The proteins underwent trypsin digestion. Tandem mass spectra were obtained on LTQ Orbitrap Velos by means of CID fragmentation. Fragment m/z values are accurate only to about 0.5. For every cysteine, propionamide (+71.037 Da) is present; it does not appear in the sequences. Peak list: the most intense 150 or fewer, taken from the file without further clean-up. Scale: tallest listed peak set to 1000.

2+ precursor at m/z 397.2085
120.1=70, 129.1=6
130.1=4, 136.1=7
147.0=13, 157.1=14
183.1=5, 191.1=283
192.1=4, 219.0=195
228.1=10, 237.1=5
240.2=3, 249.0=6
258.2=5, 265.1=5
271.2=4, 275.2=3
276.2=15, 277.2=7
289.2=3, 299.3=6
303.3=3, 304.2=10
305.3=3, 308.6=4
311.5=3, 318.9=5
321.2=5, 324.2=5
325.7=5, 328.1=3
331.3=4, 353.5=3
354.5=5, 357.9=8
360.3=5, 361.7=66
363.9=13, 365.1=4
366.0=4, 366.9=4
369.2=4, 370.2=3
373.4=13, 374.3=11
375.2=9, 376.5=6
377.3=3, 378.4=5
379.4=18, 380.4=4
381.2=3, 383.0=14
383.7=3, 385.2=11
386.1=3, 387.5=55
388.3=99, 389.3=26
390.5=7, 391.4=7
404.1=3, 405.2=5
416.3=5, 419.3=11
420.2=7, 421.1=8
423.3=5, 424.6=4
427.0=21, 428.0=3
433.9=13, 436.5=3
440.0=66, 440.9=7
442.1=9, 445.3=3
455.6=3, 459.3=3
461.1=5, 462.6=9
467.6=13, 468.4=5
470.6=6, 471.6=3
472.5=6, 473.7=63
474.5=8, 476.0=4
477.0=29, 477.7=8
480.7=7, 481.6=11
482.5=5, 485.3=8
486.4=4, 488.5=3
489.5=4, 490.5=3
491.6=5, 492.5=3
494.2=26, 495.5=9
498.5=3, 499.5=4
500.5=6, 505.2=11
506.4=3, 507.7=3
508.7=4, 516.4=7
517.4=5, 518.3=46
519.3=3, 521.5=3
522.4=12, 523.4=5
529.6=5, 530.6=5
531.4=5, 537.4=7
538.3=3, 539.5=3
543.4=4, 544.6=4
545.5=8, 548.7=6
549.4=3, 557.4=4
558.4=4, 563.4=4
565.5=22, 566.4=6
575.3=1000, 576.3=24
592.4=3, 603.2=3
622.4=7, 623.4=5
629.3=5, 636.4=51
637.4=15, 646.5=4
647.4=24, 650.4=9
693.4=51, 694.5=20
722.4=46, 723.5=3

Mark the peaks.
- immonium F, 120.1
- a2, 191.1
- b2, 219.0
- y6++, 361.7
- p-H2O++, 388.3
- y3, 389.3
- y5, 575.3
- y5 M+1, 576.3
- b6, 647.4
- y6, 722.4
- y6 M+1, 723.5

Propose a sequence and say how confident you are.
AFGEIEK - 99%

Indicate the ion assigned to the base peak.
It is y5 at m/z 575.3: the last 5 residues (GEIEK), charge 1+.